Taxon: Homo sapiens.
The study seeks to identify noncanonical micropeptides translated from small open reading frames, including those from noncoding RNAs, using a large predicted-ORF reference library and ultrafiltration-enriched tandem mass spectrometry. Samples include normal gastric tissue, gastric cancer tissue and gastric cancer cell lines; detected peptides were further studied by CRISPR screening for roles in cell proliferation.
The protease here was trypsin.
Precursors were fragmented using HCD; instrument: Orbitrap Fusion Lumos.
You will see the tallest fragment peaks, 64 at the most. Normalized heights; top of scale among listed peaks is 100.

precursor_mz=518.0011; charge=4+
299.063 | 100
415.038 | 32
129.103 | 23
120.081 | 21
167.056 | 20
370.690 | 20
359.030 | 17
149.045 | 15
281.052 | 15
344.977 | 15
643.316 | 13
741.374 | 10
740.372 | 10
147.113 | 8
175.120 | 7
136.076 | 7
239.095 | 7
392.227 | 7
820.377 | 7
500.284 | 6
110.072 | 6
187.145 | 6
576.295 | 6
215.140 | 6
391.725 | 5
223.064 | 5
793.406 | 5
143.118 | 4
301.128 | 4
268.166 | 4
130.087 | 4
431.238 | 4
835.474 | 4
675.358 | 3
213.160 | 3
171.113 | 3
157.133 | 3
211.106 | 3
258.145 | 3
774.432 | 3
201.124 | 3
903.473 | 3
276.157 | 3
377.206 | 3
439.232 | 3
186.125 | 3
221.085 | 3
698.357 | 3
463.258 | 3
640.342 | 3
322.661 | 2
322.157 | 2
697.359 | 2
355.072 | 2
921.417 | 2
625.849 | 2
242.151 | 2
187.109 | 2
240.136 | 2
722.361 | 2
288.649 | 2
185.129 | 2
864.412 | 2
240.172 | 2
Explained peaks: Imm-H (110.072) | Imm-F (120.081) | Imm-Y (136.076) | y1 (175.120) | y4 2+ (288.649) | y3 (439.232) | y4 (576.295) | y5 (675.358) | y6 (774.432) | y7 (903.473)
Top candidate: FGKEEM(+15.99)QSNVEVVHTYR, probability 0.90
Modifications: oxidation on M6; Elemental formula: C89H137N25O30S; Error: +3.3 ppm; Explained intensity: 12%; Bond coverage: 6 of 16; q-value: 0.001; Protein match: Protein NDRG1 (NDRG1, Q92597); Termini: one end was not made by the enzyme